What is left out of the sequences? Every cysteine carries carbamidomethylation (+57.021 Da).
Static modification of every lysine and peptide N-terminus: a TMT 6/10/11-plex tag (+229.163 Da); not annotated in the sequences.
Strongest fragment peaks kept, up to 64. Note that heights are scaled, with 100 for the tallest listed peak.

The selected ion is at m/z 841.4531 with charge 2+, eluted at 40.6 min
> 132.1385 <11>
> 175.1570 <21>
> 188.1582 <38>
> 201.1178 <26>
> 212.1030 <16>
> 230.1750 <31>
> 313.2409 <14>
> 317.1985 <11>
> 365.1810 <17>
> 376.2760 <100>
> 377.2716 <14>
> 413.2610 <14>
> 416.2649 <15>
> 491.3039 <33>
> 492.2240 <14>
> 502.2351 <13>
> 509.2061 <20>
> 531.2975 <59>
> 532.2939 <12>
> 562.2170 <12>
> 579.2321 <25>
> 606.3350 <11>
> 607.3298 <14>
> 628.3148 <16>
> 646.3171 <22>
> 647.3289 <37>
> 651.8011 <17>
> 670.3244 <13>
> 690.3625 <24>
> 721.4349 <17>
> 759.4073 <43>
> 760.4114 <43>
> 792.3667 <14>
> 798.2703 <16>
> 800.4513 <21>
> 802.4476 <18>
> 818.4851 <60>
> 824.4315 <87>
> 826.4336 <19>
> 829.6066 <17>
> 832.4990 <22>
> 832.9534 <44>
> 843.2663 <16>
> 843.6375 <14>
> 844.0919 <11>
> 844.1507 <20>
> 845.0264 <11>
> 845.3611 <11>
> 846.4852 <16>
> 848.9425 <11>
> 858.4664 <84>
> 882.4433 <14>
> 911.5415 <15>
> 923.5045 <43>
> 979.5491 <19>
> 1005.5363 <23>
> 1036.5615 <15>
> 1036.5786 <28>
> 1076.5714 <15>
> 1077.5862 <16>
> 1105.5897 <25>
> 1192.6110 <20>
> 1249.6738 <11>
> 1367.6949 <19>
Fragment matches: b1 317.1985 | y1 376.2760 | b2 416.2649 | y2 491.3039 | b3 531.2975 | y3 606.3350 | b4-H2O 628.3148 | b4 646.3171 | b5 759.4073 | y5 824.4315 | precursor-NH3++ 832.9534 | b6 858.4664 | y6 923.5045 | b7 1005.5363 | y7 1036.5786 | b8 1076.5714
Ranking: {"SVDDIVFADDK": "very high, 99%"}
PTMs: only the fixed ones | Monoisotopic mass: 1680.8976 Da | Explained intensity: 41% | Cleavages seen: 10 of 10 | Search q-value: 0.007 | Precursor neutral mass: 1680.892 Da

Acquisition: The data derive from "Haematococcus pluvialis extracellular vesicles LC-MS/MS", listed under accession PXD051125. The sample: organism: Haematococcus pluvialis; material: extracellular vesicles from culture medium; treatment: high light (350 µmol/m2/s) and sodium acetate (45 mM) stress; extract: exosome protein extraction kit, tryptic peptides; method: TMT labelling, HPLC fractionation, LC-MS/MS. Cleavage enzyme: trypsin.